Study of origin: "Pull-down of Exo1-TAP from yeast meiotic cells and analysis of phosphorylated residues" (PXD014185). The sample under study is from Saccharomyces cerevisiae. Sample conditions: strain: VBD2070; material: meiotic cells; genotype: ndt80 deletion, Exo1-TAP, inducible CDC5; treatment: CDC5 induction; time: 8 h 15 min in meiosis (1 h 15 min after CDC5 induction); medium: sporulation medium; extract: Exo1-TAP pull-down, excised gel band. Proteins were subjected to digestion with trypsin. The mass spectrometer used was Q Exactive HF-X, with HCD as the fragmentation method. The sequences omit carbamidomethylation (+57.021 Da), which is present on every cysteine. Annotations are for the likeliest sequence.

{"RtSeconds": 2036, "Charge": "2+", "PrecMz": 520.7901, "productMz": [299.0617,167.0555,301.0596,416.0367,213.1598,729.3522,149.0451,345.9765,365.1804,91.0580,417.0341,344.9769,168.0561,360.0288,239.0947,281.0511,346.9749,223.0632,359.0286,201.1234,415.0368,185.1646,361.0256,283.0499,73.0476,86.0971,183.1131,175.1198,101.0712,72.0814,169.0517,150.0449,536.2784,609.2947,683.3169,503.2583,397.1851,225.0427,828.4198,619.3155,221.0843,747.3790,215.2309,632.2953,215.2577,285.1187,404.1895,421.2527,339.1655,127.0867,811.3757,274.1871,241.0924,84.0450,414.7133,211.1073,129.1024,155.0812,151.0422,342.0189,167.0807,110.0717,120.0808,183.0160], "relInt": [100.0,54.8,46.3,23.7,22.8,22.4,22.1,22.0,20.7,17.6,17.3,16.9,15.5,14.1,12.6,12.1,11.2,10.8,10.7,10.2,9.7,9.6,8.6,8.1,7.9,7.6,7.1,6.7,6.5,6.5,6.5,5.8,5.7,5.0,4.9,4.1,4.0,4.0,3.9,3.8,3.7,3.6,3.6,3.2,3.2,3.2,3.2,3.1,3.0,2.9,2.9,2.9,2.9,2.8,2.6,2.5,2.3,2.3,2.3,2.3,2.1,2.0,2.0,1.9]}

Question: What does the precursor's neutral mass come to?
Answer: M = (m/z − 1.00728) × 2 = 1039.566 Da.

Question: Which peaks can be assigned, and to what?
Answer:
* 175.12 = y1
* 503.26 = y5
* 632.30 = y6
* 729.35 = y7
* 365.18 = y7^2
* 828.42 = y8
* 414.71 = y8^2
* 213.16 = b2
* 185.16 = a2
* 72.08 = imm(V)
* 84.05 = imm(E-H2O)
* 86.10 = imm(L/I)

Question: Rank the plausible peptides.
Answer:
1) IVVPEGSPSR, 0.98

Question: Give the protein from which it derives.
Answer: Vacuolar protein sorting-associated protein 54 (VPS54, Q12071), residues 23 to 32.

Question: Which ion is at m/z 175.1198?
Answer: The ion y1 accounts for m/z 175.1198: the last residue (R), charge 1+.

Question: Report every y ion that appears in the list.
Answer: y1, y5, y6, y7 and y8.